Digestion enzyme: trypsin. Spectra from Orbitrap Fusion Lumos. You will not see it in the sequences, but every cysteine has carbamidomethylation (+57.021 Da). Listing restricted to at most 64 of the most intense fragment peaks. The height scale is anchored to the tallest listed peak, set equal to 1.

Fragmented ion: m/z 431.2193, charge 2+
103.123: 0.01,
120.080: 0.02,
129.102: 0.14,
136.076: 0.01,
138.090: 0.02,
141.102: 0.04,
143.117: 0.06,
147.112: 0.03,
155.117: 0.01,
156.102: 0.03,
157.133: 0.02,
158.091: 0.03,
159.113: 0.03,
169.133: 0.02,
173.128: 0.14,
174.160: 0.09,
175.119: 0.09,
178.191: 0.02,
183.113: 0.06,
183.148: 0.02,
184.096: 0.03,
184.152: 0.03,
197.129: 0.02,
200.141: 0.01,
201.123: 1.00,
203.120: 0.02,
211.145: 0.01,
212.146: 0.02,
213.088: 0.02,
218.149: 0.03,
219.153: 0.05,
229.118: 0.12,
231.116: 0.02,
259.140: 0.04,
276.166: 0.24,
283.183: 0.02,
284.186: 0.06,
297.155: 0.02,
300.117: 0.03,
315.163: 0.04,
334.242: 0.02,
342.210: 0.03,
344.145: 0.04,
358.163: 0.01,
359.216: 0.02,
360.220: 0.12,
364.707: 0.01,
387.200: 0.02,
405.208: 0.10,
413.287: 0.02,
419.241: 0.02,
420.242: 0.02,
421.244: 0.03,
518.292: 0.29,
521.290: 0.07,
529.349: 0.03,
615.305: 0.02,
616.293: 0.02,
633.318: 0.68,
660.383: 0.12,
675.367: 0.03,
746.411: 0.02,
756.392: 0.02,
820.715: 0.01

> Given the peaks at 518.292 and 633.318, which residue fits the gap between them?
Gap 115.026: aspartate (D), residue mass 115.027.

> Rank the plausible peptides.
DLDLETR
Match confidence: 99%

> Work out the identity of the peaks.
158.091 y1-NH3
175.119 y1
201.123 a2
229.118 b2
259.140 y2-NH3
276.166 y2
344.145 b3
358.163 internal-DLE
387.200 y3-H2O
405.208 y3
518.292 y4
615.305 y5-H2O
616.293 y5-NH3
633.318 y5

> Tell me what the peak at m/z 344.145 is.
That peak, m/z 344.145, is b3: the first 3 residues (DLD), charge 1+.

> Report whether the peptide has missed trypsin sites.
None were missed.

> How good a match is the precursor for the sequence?
The calculated m/z comes out at 431.2193, for an error of +0.1 ppm.

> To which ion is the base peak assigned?
The peak at m/z 201.123 is assigned to a2, which represents the first 2 residues (DL), charge 1+, minus CO.